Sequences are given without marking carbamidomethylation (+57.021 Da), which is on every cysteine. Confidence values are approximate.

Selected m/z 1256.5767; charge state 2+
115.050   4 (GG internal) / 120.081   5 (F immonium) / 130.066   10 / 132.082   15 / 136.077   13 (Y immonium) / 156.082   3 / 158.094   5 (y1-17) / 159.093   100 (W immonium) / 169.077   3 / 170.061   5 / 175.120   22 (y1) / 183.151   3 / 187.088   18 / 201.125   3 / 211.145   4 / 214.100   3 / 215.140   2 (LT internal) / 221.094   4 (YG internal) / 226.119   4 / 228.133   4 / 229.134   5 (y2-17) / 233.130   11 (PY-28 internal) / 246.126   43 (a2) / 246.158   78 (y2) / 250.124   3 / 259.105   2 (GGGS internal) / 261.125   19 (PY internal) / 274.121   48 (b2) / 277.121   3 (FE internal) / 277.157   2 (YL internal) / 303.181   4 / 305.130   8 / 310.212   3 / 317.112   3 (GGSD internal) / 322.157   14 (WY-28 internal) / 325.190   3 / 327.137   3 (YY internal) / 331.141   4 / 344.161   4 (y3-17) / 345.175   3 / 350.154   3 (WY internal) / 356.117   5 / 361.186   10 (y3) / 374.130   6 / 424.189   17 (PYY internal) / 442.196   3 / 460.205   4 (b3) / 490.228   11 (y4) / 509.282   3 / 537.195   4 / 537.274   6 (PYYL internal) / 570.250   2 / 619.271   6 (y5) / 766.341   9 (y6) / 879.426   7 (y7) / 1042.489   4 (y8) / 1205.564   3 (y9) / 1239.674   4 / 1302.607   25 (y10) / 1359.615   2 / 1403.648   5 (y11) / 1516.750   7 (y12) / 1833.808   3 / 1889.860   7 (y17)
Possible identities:
- SWWYGGGSDLTPYYLFEEDAR (confident)
Modifications: none
Elemental formula: C118H154N26O36
Precursor mass error: +14.7 ppm
Matched intensity: 79%
Backbone bonds with an ion: 15 of 20
Observed mass: 2511.139 Da
Residues whose order the peaks leave open: S1-W2, G5-D9

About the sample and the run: Species listed for the study: Rattus norvegicus and Clonorchis sinensis. Digestion protease: trypsin. Spectra were acquired on LTQ Orbitrap Elite.